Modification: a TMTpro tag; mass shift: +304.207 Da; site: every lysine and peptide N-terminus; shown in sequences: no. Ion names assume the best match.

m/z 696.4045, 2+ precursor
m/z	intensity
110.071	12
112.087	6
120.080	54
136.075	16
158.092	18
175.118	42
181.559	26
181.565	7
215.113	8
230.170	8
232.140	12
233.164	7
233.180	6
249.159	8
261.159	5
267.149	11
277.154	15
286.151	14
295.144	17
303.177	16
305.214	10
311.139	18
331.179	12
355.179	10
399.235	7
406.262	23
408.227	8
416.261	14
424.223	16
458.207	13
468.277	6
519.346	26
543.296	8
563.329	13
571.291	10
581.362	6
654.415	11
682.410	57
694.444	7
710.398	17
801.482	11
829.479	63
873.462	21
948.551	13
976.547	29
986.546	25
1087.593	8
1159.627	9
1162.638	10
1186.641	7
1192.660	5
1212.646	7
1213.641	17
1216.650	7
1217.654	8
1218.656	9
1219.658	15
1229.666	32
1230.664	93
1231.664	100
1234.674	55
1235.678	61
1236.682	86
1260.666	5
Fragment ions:
ion	m/z
y1	175.118
y2	232.140
y3	303.177
y4	416.261
y5	563.329
y6	710.398
y7	873.462
y8	986.546
b1	406.262
b2	519.346
b3	682.410
b4	829.479
b5	976.547
y1-NH3	158.092
y2-NH3	215.113
y3-NH3	286.151
y4-NH3	399.235
a3	654.415
a4	801.482
a5	948.551
internal-FFI	408.227
internal-LYF	424.223
internal-YFF	458.207
internal-LYFF	571.291
imm R-NH3	112.087
imm F	120.080
imm Y	136.075
whole tag	305.214
Peptide matches:
- TLYFFIAGR (0.99)
Modified residues: only the fixed ones
Chemical formula: C62[13C]7H103N13[15N]2O15
Calculated monoisotopic mass: 1390.7934 Da
Explained intensity: 44%
Cleavages seen: 8 of 8
Source protein: Glycogen [starch] synthase, muscle (GYS1, P13807)
Protein's organism: Homo sapiens
Neutral mass: 1390.794 Da

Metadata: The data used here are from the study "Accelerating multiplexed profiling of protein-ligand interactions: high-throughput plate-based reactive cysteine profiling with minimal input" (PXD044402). Derived from Homo sapiens. Experimental condition: strain: HEK293T; material: cell lysate; extract: DBIA-labelled cysteine peptides, streptavidin enrichment. Proteolysis: trypsin. These are HCD spectra acquired on Orbitrap Eclipse.